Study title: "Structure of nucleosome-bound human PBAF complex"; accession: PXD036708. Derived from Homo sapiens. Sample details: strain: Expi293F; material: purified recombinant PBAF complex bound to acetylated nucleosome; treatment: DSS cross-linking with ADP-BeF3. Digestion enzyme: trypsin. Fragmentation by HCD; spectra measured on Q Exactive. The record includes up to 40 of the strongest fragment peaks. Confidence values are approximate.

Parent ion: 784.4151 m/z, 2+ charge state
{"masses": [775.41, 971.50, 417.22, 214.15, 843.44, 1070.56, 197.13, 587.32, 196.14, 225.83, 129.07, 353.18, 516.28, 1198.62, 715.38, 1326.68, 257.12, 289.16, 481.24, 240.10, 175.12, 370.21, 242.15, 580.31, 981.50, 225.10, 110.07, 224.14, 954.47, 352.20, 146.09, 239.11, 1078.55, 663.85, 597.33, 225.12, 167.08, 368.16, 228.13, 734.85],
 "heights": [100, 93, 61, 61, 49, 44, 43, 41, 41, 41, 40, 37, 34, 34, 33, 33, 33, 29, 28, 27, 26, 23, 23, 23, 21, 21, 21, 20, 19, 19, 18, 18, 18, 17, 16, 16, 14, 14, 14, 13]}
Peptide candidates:
1. QIQQVQQQAVQNR - confident
Calculated mass: 1566.8227 Da
Share of listed intensity explained: 74%
Backbone bonds with an ion: 11 of 12
Protein match: SWI/SNF-related matrix-associated actin-dependent regulator of chromatin subfamily D member 1 (SMARCD1, Q96GM5)
Residues: 107-119
Organism: Homo sapiens
Assignments:
y1 175.12
a2 214.15
b2-18 224.14
b2-17 225.12
internal QV 228.13
b2 242.15
internal QQ 257.12
y2 289.16
b3-18 352.20
b3-17 353.18
b3 370.21
y3 417.22
b4-17 481.24
y4 516.28
b5-17 580.31
y5 587.32
b5 597.33
y11^2 663.85
y6 715.38
prec-18^2 775.41
y7 843.44
y8-17 954.47
y8 971.50
b8 981.50
y9 1070.56
y10 1198.62
y11 1326.68